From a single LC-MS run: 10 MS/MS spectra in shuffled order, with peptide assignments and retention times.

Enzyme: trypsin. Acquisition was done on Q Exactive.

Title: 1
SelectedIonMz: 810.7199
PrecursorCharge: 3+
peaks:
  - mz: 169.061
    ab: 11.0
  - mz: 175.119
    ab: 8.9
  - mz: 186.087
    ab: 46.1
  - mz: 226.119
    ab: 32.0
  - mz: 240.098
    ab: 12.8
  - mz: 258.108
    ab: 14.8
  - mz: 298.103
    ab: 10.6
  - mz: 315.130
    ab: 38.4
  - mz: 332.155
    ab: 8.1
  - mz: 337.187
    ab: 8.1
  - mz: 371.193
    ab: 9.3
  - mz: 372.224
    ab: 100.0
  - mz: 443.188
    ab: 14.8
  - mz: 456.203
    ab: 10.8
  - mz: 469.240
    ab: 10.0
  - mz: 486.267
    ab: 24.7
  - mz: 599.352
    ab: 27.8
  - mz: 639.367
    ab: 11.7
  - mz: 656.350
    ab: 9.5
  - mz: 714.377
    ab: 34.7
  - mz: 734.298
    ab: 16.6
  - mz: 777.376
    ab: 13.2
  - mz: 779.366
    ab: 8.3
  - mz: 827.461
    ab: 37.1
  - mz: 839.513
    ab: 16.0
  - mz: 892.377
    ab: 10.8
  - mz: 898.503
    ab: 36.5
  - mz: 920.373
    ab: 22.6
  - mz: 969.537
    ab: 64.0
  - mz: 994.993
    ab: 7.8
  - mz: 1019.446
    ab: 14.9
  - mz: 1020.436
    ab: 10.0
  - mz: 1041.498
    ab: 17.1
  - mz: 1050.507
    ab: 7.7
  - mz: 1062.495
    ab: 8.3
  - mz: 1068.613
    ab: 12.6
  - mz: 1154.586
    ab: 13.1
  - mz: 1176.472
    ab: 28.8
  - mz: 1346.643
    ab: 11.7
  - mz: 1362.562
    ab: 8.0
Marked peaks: 372.224 is y_3 +PQK, 486.267 is y_4 +N, 599.352 is y_5 +L, 714.377 is y_6 +D, 827.461 is y_7 +L, 898.503 is y_8 +A, 969.537 is y_9 +A, 1068.613 is y_10 +V, 186.087 is b_2 +NA, 315.130 is b_3 +E, 443.188 is b_4 +Q, 1176.472 is b_10, 1362.562 is b_11 +W, 469.240 is y_4-17, 169.061 is b_2-17, 298.103 is b_3-17, 226.119 is internal QP, 240.098 is internal EQ-18, 258.108 is internal EQ, 371.193 is internal AALD, 734.298 is internal PDDKYD
First choice: NAEQPDDKYDWVAALDLNPQK
Certainty: 99%
Alternatives: none close
Eluted at 44.2 min

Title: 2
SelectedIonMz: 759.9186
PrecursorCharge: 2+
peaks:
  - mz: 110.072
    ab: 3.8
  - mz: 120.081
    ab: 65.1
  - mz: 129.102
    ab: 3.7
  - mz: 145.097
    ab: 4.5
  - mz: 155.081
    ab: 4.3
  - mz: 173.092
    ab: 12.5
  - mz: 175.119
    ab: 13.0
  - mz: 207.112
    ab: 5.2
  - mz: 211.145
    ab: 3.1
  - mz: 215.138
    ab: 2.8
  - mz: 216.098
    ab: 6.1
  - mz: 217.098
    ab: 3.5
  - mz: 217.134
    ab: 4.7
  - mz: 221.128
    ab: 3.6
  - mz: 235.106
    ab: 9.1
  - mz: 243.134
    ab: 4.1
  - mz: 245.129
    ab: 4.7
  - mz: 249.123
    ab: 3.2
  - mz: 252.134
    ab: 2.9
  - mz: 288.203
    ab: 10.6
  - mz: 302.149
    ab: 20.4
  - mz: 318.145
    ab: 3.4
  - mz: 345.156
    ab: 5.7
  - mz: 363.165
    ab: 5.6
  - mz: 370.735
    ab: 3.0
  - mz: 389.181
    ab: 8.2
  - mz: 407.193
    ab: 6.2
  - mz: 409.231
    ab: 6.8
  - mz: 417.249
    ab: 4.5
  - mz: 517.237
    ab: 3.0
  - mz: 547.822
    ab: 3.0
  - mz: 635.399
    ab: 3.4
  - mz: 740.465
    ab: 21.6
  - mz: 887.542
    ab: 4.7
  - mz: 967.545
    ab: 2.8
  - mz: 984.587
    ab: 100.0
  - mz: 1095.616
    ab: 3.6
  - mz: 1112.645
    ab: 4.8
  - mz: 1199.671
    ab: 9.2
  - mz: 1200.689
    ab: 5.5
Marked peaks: 175.119 is y_1 +R, 288.203 is y_2 +L, 417.249 is y_3 +E, 740.465 is y_6 +PLL, 370.735 is y_6(2+), 887.542 is y_7 +F, 984.587 is y_8 +P, 1112.645 is y_9 +Q, 1199.671 is y_10 +S, 173.092 is b_2 +AT, 407.193 is b_4 +FS, 1095.616 is y_9-17, 547.822 is y_9-18(2+), 155.081 is b_2-18, 302.149 is b_3-18, 389.181 is b_4-18, 517.237 is b_5-18, 145.097 is a_2, 207.112 is internal FS-28, 211.145 is internal PL, 215.138 is internal LE-28, 216.098 is internal SQ, 217.098 is internal FS-18, 217.134 is internal PF-28, 221.128 is internal TF-28, 235.106 is internal FS, 243.134 is internal LE, 245.129 is internal PF, 249.123 is internal TF, 345.156 is internal FSQ-18, 363.165 is internal FSQ, 120.081 is immonium F
First choice: ATFSQPFPLLELR
Certainty: 99%
Alternatives: none close
Eluted at 54.7 min

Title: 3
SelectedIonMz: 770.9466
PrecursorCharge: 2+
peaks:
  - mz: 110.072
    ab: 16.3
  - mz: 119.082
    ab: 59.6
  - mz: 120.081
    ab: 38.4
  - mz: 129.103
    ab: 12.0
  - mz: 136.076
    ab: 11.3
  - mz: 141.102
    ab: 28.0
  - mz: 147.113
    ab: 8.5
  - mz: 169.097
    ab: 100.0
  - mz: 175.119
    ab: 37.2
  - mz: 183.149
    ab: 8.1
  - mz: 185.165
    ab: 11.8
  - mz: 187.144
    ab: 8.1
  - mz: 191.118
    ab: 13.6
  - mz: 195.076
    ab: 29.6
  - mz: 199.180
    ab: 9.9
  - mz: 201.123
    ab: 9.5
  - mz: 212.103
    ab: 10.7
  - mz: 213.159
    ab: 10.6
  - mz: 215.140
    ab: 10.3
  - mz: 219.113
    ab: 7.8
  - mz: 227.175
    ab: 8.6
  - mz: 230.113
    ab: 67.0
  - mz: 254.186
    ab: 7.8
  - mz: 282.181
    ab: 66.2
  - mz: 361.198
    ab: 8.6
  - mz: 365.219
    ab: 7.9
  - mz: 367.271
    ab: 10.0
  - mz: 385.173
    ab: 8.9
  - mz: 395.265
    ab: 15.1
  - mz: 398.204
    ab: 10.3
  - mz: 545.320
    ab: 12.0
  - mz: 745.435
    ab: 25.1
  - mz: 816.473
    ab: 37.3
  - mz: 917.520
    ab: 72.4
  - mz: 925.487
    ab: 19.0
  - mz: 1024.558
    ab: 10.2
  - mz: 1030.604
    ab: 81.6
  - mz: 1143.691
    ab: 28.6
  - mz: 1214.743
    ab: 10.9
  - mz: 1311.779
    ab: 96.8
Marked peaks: 175.119 is y_1 +R, 361.198 is y_2 +W, 545.320 is y_4 +AL, 745.435 is y_6 +SI, 816.473 is y_7 +A, 917.520 is y_8 +T, 1030.604 is y_9 +L, 1143.691 is y_10 +I, 1311.779 is y_12 +PA, 230.113 is b_2 +TQ, 398.204 is b_4 +PA, 212.103 is b_2-18, 141.102 is internal PA-28, 169.097 is internal PA, 187.144 is internal LT-28, 199.180 is internal IL-28, 201.123 is internal SI, 215.140 is internal LT, 227.175 is internal IL, 282.181 is internal PAI, 395.265 is internal PAIL
First choice: TQPAILTASIALWR
Certainty: 99%
Alternatives: none close
Eluted at 53.9 min

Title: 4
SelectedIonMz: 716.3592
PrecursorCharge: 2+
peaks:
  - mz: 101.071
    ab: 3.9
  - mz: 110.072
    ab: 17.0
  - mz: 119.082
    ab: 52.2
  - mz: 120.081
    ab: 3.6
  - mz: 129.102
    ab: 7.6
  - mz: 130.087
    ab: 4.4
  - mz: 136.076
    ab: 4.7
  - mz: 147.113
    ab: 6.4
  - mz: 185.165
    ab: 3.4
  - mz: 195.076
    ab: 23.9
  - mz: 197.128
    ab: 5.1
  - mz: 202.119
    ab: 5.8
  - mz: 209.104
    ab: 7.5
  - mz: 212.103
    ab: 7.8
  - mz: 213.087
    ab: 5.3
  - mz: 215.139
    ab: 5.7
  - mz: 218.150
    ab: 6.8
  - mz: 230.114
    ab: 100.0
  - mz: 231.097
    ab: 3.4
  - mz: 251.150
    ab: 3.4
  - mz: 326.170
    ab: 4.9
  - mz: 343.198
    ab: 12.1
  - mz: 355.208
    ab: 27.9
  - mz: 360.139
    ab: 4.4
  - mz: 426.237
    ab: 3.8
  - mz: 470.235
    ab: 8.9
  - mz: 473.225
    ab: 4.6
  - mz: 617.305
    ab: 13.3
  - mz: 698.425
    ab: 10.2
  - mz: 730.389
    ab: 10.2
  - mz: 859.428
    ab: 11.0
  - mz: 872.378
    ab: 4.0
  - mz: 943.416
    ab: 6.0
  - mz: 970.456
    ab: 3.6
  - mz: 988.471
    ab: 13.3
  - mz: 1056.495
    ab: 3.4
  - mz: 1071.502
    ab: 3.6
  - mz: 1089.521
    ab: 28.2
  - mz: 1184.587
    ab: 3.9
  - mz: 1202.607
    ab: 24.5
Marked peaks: 147.113 is y_1 +K, 218.150 is y_2 +A, 355.208 is y_3 +H, 470.235 is y_4 +D, 617.305 is y_5 +F, 730.389 is y_6 +I, 859.428 is y_7 +E, 988.471 is y_8 +E, 1089.521 is y_9 +T, 1202.607 is y_10 +L, 230.114 is b_2 +TQ, 343.198 is b_3 +L, 129.102 is y_1-18, 130.087 is y_1-17, 970.456 is y_8-18, 1071.502 is y_9-18, 1184.587 is y_10-18, 212.103 is b_2-18, 213.087 is b_2-17, 326.170 is b_3-17, 426.237 is b_4-18, 202.119 is a_2, 197.128 is internal LT-18, 209.104 is internal HA, 215.139 is internal LT, 231.097 is internal TE, 360.139 is internal TEE, 473.225 is internal LTEE, 101.071 is immonium Q, 110.072 is immonium H, 120.081 is immonium F
First choice: TQLTEEIFDHAK
Certainty: 99%
Alternatives: none close
Eluted at 31.2 min

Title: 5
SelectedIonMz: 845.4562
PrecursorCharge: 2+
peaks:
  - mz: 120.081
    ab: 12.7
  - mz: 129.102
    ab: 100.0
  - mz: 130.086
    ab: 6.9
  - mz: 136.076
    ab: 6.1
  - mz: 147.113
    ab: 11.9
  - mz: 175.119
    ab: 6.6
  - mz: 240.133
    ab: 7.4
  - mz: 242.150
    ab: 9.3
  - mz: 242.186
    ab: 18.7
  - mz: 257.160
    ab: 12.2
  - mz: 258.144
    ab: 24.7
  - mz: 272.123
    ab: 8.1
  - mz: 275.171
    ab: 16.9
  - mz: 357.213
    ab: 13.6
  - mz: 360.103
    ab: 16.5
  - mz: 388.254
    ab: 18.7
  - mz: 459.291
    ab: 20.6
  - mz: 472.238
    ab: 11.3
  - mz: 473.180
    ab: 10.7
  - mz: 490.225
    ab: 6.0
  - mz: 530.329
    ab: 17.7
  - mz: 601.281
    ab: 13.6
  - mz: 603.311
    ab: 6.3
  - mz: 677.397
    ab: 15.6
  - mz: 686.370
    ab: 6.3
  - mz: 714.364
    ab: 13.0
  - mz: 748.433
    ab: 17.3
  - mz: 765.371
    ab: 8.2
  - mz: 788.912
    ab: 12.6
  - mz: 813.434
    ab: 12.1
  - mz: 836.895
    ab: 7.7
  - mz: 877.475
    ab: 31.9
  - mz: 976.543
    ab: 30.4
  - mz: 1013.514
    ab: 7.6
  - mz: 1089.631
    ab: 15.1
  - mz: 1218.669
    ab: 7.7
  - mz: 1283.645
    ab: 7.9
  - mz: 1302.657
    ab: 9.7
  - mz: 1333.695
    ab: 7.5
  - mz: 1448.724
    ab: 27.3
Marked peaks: 147.113 is y_1 +K, 275.171 is y_2 +Q, 388.254 is y_3 +L, 459.291 is y_4 +A, 530.329 is y_5 +A, 677.397 is y_6 +F, 748.433 is y_7 +A, 877.475 is y_8 +E, 976.543 is y_9 +V, 1089.631 is y_10 +L, 1218.669 is y_11 +E, 1333.695 is y_12 +D, 1448.724 is y_13 +D, 788.912 is y_14(2+) +K, 242.186 is b_2 +LK, 357.213 is b_3 +D, 472.238 is b_4 +D, 601.281 is b_5 +E, 714.364 is b_6 +L, 813.434 is b_7 +V, 1013.514 is b_9 +EA, 1302.657 is b_12 +FAA, 129.102 is y_1-18, 130.086 is y_1-17, 257.160 is y_2-18, 258.144 is y_2-17, 686.370 is a_6, 242.150 is internal LQ, 360.103 is internal DDE, 120.081 is immonium F
First choice: LKDDELVEAFAALQK
Certainty: 99%
Alternatives: none close
Eluted at 47.5 min

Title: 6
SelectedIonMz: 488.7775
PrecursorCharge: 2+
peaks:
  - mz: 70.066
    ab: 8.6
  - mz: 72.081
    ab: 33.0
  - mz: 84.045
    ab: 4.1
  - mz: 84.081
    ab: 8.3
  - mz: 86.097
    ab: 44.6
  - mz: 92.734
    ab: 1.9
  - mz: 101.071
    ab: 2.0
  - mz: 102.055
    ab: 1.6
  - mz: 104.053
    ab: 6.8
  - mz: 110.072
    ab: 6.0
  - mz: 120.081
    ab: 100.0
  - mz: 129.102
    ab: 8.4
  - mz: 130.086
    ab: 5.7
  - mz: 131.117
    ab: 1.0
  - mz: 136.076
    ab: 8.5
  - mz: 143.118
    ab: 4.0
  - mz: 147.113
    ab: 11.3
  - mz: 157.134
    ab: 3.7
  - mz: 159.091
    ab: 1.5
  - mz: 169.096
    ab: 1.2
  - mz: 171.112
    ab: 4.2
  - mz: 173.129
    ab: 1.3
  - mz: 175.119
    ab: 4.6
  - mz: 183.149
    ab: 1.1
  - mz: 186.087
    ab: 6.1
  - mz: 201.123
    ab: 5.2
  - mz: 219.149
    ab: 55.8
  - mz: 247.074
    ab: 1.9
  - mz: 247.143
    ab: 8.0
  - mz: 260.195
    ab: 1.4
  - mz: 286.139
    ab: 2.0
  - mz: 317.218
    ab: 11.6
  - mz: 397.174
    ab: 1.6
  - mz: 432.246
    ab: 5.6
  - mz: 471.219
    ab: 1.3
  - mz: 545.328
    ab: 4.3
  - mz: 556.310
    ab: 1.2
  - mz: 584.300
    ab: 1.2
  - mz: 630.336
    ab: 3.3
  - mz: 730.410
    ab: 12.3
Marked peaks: 147.113 is y_1 +K, 260.195 is y_2 +L, 317.218 is y_3 +G, 432.246 is y_4 +D, 545.328 is y_5 +L, 730.410 is y_7 +GQ, 247.143 is b_2 +FV, 129.102 is y_1-18, 130.086 is y_1-17, 219.149 is a_2, 143.118 is internal GL-28, 171.112 is internal GL, 186.087 is internal GQ, 286.139 is internal LDG, 72.081 is immonium V, 84.045 is immonium Q-17, 84.081 is immonium K-17, 86.097 is immonium L/I, 101.071 is immonium Q, 120.081 is immonium F
First choice: FVGQLDGLK
Certainty: 99%
Alternatives: none close
Eluted at 26.8 min

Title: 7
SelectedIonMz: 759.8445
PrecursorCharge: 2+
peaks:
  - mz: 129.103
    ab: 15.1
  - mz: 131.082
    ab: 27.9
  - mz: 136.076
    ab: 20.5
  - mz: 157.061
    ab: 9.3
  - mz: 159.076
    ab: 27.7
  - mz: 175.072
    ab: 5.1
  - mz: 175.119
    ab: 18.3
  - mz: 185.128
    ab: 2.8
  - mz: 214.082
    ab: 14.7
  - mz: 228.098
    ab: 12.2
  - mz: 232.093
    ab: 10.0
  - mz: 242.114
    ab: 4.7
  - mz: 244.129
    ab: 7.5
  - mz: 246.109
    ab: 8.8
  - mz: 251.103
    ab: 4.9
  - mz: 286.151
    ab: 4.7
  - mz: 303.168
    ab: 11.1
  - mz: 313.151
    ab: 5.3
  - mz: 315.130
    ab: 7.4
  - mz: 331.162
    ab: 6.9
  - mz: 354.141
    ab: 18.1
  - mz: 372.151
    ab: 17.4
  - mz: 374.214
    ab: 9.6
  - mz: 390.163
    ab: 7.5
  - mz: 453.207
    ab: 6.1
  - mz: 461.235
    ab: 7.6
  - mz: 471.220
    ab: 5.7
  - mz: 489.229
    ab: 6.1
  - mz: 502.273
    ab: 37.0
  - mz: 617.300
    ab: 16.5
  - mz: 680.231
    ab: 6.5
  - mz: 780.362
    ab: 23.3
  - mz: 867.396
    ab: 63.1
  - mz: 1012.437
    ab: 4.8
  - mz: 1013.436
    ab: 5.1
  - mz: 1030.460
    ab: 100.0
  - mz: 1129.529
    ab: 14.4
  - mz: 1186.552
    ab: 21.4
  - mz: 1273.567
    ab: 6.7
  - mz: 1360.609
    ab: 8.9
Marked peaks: 175.119 is y_1 +R, 374.214 is y_3 +AQ, 502.273 is y_4 +Q, 617.300 is y_5 +D, 780.362 is y_6 +Y, 867.396 is y_7 +S, 1030.460 is y_8 +Y, 1129.529 is y_9 +V, 1186.552 is y_10 +G, 1360.609 is y_12 +SS, 159.076 is b_2 +SA, 246.109 is b_3 +S, 390.163 is b_5 +SG, 489.229 is b_6 +V, 286.151 is y_2-17, 1013.436 is y_8-17, 228.098 is b_3-18, 315.130 is b_4-18, 372.151 is b_5-18, 471.220 is b_6-18, 131.082 is a_2, 461.235 is a_6, 157.061 is internal SS-18, 175.072 is internal SS, 214.082 is internal SSG-18, 232.093 is internal SSG, 244.129 is internal SGV, 251.103 is internal YS, 331.162 is internal SSGV, 136.076 is immonium Y
First choice: SASSGVYSYDQAQR
Certainty: 99%
Alternatives: none close
Eluted at 19.1 min

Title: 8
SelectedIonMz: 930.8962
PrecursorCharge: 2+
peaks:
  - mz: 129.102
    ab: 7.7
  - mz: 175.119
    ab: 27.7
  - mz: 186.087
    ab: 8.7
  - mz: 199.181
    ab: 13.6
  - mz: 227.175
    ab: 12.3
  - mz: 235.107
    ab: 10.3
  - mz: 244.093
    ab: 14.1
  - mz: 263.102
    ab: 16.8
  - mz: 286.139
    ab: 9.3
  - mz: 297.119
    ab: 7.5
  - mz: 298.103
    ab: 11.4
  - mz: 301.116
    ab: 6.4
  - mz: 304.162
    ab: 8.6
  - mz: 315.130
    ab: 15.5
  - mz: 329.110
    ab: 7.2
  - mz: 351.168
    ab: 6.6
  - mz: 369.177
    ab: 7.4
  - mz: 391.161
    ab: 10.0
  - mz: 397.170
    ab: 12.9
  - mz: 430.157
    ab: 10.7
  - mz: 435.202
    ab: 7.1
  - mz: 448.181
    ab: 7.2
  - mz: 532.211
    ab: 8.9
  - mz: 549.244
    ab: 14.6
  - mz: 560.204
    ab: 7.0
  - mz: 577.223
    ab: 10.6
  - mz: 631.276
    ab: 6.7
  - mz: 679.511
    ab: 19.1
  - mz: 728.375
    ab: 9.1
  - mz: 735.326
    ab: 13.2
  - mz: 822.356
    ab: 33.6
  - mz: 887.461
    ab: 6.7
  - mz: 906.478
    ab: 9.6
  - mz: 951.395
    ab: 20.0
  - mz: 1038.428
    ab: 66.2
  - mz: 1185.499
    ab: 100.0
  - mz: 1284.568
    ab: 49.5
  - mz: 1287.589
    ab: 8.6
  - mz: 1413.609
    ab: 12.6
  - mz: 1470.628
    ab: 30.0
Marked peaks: 175.119 is y_1 +R, 304.162 is y_2 +E, 435.202 is y_3 +M, 549.244 is y_4 +N, 735.326 is y_5 +W, 822.356 is y_6 +S, 951.395 is y_7 +E, 1038.428 is y_8 +S, 1185.499 is y_9 +F, 1284.568 is y_10 +V, 1413.609 is y_11 +E, 1470.628 is y_12 +G, 263.102 is b_2 +FD, 391.161 is b_3 +Q, 448.181 is b_4 +G, 577.223 is b_5 +E, 560.204 is b_5-17, 235.107 is a_2, 186.087 is internal QG, 244.093 is internal DQ, 286.139 is internal GEV, 297.119 is internal QGE-18, 301.116 is internal DQG, 315.130 is internal QGE, 430.157 is internal DQGE
First choice: FDQGEVFSESWNMER
Certainty: 99%
Alternatives: none close
Eluted at 40.9 min

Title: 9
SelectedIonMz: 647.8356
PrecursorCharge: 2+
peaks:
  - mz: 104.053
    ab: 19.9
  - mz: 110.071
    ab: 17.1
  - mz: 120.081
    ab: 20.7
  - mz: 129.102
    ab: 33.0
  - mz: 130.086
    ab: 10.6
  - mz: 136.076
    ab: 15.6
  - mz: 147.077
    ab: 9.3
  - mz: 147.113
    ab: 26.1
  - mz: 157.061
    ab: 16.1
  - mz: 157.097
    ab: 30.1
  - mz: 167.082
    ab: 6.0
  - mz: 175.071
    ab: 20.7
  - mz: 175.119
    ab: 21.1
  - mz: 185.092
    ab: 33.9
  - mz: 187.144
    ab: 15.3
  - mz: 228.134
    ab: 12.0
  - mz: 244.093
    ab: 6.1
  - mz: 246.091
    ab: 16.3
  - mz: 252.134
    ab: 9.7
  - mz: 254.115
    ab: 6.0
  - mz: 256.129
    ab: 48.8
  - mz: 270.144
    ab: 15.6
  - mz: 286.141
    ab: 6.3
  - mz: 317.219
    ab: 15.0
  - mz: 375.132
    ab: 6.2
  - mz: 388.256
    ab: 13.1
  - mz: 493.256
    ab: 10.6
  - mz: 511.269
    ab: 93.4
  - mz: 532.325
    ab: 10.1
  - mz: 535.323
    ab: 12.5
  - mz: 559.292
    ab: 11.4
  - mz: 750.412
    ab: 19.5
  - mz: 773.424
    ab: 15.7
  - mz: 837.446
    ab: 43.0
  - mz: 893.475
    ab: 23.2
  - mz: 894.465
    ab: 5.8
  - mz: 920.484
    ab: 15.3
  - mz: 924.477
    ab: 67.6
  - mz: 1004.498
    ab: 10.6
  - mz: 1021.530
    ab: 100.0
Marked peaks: 147.113 is y_1 +K, 317.219 is y_3 +GL, 388.256 is y_4 +A, 535.323 is y_5 +F, 750.412 is y_7 +TN, 837.446 is y_8 +S, 924.477 is y_9 +S, 1021.530 is y_10 +P, 511.269 is y_10(2+), 175.071 is b_2 +SS, 129.102 is y_1-18, 130.086 is y_1-17, 1004.498 is y_10-17, 157.061 is b_2-18, 256.129 is b_3-18, 147.077 is a_2, 157.097 is internal PS-28, 167.082 is internal PS-18, 185.092 is internal PS, 120.081 is immonium F
First choice: SSVPSSTNFAGLK
Certainty: 99%
Alternatives: none close
Eluted at 25.1 min

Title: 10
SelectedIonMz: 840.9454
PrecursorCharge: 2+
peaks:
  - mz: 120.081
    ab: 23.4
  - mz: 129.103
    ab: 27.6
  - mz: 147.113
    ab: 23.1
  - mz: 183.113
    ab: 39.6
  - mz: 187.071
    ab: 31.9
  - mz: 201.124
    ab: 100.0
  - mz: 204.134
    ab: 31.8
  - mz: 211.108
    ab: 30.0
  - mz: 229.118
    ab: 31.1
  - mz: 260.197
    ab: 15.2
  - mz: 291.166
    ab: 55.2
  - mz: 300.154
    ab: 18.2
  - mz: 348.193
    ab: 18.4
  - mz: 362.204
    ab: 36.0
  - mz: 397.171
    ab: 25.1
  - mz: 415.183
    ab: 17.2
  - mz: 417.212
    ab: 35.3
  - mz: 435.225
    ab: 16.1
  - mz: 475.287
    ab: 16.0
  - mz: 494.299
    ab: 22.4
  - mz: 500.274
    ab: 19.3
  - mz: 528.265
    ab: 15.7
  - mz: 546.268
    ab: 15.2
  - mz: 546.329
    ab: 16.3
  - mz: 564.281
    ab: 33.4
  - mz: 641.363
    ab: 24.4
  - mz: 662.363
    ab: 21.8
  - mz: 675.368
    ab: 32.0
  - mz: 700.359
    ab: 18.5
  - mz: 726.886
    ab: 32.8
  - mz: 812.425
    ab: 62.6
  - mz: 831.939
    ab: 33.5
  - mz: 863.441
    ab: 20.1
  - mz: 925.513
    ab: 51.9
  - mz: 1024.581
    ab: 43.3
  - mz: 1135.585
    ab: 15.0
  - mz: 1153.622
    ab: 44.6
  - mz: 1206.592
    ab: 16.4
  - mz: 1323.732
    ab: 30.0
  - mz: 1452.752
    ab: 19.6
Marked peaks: 147.113 is y_1 +K, 204.134 is y_2 +G, 291.166 is y_3 +S, 362.204 is y_4 +A, 475.287 is y_5 +L, 546.329 is y_6 +A, 675.368 is y_7 +E, 812.425 is y_8 +H, 925.513 is y_9 +L, 1024.581 is y_10 +V, 1153.622 is y_11 +E, 1323.732 is y_13 +GL, 662.363 is y_13(2+), 1452.752 is y_14 +E, 726.886 is y_14(2+), 229.118 is b_2 +EV, 415.183 is b_4 +EG, 528.265 is b_5 +L, 1206.592 is b_11, 129.103 is y_1-18, 211.108 is b_2-18, 397.171 is b_4-18, 201.124 is a_2, 500.274 is a_5, 831.939 is p-18(2+), 187.071 is internal EG, 300.154 is internal EGL
First choice: EVEGLEVLHEALASGK
Certainty: 99%
Alternatives: none close
Eluted at 43.7 min